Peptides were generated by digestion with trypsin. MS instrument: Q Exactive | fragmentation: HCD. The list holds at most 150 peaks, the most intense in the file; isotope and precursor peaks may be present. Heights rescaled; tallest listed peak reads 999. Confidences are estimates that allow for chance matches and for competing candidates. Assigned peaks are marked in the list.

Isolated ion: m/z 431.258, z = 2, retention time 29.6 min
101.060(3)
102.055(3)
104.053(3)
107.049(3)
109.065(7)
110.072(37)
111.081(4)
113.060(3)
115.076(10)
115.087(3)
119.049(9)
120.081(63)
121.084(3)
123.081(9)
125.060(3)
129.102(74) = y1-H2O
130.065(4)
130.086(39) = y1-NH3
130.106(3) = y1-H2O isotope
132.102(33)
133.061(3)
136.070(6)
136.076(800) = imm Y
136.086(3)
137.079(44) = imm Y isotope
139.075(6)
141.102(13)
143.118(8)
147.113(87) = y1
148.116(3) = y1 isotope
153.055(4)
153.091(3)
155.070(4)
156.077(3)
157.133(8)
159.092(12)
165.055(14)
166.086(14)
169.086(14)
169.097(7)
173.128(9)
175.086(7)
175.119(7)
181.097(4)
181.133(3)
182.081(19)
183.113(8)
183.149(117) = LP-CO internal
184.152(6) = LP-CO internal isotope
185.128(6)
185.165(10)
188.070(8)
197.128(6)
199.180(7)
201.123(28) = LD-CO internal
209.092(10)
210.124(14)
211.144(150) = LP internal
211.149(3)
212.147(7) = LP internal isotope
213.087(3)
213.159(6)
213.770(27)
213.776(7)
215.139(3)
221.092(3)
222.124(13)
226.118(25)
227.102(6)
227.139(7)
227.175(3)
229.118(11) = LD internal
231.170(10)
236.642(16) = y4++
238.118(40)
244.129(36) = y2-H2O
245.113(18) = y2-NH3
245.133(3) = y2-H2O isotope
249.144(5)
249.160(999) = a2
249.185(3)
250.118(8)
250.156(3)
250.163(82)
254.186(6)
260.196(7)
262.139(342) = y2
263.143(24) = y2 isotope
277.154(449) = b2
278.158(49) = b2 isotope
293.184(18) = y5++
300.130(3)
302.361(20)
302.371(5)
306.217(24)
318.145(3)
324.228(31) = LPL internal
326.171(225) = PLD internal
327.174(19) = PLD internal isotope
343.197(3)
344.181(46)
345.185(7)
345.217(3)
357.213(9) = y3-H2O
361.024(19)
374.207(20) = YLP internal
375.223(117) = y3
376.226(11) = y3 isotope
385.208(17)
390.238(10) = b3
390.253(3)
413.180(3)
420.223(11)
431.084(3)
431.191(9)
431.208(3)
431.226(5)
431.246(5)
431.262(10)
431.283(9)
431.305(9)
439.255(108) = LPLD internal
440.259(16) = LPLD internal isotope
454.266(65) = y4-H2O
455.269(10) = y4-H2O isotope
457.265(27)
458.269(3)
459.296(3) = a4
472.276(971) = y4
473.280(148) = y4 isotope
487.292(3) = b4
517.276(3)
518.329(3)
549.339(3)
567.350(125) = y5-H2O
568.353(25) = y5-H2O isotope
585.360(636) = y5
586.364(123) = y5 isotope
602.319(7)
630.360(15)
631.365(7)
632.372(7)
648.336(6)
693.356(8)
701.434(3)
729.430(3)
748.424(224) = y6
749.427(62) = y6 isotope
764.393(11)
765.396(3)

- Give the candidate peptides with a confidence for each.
  LYLPLDK
Certainty: near certain

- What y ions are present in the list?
  y1, y2, y3, y4, y5 and y6.